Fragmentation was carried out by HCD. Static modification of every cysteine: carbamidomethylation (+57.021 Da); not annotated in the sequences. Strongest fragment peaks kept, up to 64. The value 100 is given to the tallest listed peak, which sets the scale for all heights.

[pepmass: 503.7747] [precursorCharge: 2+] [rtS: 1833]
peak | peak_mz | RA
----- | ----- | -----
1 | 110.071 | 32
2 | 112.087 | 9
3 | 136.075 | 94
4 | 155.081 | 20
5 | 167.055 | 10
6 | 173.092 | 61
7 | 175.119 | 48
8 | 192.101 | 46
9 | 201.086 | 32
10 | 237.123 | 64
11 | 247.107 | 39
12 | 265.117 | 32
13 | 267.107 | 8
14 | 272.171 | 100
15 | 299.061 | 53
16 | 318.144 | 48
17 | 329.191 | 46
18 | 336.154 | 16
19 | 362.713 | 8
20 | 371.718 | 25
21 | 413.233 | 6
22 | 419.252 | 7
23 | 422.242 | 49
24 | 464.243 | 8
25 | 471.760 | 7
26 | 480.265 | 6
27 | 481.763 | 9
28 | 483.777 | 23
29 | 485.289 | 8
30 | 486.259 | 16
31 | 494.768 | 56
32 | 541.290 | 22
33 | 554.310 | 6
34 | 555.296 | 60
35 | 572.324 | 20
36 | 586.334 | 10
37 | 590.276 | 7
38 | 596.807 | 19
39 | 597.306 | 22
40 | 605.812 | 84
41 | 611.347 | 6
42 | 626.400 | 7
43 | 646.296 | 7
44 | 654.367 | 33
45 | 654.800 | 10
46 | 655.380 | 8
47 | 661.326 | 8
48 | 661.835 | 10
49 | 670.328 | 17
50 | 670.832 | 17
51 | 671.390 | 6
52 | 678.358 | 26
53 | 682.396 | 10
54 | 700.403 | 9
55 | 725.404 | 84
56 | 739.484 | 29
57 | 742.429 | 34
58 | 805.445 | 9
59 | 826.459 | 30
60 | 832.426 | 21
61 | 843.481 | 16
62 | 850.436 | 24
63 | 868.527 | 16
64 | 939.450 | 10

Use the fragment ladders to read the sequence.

At charge 2+, a precursor m/z of 503.7747 gives a neutral mass of 1005.535 Da.

Stepping through the y ions from the C-terminus, beginning from water plus a proton (19.018):
y1 175.119: +156.101 = R
y3 329.191: +154.072 = a gap, perhaps G + P
y4 485.289: +156.098 = R
y5 572.324: +87.035 = S
y6 671.390: +99.066 = V
y7 742.429: +71.039 = A
y8 843.481: +101.052 = T
The whole peptide (MH+) lies 163.06 above the last y ion, matching Y

b series, N-terminal end first, starting from the mass of a proton (1.007):
b2 265.117: +264.110 = a gap, perhaps T + Y
b3 336.154: +71.037 = A
b? 678.358: +342.204 = residues left unassigned
b? 832.426: +154.068 = a gap, perhaps G + P
Last b ion to whole peptide (MH+, less water): 156.11 = R

These singly charged ions give only part of the sequence: YTAVSR(154.068 Da)R.

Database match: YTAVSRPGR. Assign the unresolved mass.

PG weighs 154.074, for the gap of 154.068.
The whole peptide comes to 1005.536 Da, against 1005.535 measured.

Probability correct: 99%
Interpreted peaks:
Imm-R-17	112.087
Imm-Y	136.075
int(PG)	155.081
int(TA)	173.092
y1	175.119
a2	237.123
b2-18	247.107
b2	265.117
b3-18	318.144
y3	329.191
b3	336.154
y7-18^2+	362.713
y7^2+	371.718
y8-18^2+	413.233
y8^2+	422.242
y4	485.289
p-18^2+	494.768
y5-18	554.310
y5-17	555.296
y5	572.324
y6-17	654.367
b6-17	661.326
y6	671.390
b6	678.358
y7-17	725.404
y7	742.429
y8-17	826.459
b8	832.426
y8	843.481